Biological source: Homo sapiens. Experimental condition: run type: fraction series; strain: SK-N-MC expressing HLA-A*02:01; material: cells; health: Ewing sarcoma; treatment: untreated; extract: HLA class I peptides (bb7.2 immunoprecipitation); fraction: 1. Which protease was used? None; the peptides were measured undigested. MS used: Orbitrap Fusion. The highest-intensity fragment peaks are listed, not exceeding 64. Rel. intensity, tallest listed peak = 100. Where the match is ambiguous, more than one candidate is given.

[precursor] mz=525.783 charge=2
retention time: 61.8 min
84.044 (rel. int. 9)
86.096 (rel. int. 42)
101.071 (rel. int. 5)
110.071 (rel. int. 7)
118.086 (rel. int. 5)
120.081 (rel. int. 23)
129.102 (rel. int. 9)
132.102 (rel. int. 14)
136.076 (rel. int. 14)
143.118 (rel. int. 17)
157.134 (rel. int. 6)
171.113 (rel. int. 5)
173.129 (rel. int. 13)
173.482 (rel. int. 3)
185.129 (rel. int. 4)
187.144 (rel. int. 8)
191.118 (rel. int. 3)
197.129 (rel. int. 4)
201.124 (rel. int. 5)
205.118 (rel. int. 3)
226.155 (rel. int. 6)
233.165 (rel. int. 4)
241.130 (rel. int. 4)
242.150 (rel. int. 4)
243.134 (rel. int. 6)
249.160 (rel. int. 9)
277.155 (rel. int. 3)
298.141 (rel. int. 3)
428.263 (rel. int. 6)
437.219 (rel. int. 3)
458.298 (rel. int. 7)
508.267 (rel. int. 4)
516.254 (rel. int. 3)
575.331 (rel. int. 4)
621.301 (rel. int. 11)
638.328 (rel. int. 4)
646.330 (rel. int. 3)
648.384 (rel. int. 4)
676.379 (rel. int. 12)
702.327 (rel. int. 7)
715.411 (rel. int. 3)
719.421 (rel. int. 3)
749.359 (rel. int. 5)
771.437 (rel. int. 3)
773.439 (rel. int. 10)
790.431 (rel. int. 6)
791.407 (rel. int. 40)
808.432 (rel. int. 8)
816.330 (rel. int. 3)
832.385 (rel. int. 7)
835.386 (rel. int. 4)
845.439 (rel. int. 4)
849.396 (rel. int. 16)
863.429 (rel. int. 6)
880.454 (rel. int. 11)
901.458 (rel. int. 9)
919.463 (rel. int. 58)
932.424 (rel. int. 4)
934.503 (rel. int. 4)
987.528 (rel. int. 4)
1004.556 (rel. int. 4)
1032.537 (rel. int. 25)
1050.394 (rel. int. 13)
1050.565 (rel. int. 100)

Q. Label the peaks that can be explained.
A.
132.102  y1 +L
880.454  y7
171.113  b2 +GL
428.263  b4 +TR
575.331  b5 +F
676.379  b6 +T
791.407  b7 +D
919.463  b8 +Q
242.150  y2-H2O
243.134  y2-NH3
863.429  y7-NH3
901.458  b8-H2O
143.118  a2
648.384  a6
1050.565  precursor
84.044  imm. Q-NH3
86.096  imm. L/I
101.071  imm. Q
120.081  imm. F

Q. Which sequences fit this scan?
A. GLTRFTDQL [high, 99%]

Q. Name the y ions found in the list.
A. y1 and y7.

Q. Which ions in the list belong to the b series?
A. b2, b4, b5, b6, b7 and b8.

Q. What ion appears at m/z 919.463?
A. m/z 919.463 is labelled b8, which refers to the first 8 residues (GLTRFTDQ), charge 1+.

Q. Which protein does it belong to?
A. Pre-mRNA-splicing factor SYF1 (XAB2, Q9HCS7), residues 247 to 255.